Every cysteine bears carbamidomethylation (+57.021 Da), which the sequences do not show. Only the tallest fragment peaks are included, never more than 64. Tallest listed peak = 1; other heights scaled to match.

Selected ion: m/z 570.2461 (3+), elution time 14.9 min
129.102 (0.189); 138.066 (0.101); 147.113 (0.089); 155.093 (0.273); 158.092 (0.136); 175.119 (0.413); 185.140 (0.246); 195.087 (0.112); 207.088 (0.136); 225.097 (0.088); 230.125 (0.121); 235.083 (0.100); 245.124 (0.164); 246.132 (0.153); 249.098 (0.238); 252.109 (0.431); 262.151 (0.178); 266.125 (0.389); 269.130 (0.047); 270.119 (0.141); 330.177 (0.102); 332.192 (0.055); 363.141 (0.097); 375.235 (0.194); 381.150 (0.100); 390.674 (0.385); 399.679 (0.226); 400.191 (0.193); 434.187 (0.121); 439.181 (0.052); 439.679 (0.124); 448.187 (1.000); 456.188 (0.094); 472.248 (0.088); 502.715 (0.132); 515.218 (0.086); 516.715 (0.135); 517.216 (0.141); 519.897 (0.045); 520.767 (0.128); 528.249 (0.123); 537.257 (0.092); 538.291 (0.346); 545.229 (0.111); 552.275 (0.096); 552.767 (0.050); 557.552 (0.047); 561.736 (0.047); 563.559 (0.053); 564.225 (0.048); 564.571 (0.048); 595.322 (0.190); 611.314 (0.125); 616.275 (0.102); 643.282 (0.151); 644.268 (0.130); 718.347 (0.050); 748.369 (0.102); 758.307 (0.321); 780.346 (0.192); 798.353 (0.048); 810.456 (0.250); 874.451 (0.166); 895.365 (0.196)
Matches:
1. HNERQDDHGY(+79.97)ISR picked at isotope +2, probability 0.90
Formula: C66H100N25O27P
Matched intensity: 45%
Cleavages seen: 10 of 12
From protein: Alpha-crystallin A chain (CRYAA, P02470)
Protein's organism: Bos taurus
Measured neutral mass: 1707.716 Da (M+2 peak)
Explained peaks: b7++ at 448.187, b2+ at 252.109, y1+ at 175.119, b6++ at 390.674, b7+ at 895.365, y3+ at 375.235, int(NER) at 400.191, y2+ at 262.151, y2-NH3+ at 245.124, b8++ 13C at 517.216, y1-NH3+ at 158.092, b8++ at 516.715, b7-H2O++ 13C at 439.679, int(NERQ) at 528.249, int(HG) at 195.087, b9++ at 545.229, b2-NH3+ at 235.083, b3+ at 381.150, b3-H2O+ at 363.141, b4+ at 537.257, int(RQDD) at 515.218, b7-H2O++ at 439.181, b4++ at 269.130

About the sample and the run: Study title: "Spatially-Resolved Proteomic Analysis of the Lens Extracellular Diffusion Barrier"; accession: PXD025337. This one is from Bos taurus. Sample conditions: material: lens cortex (laser capture microdissected). The protein sample was treated with trypsin for digestion. MS instrument: Q Exactive Plus | fragmentation: HCD.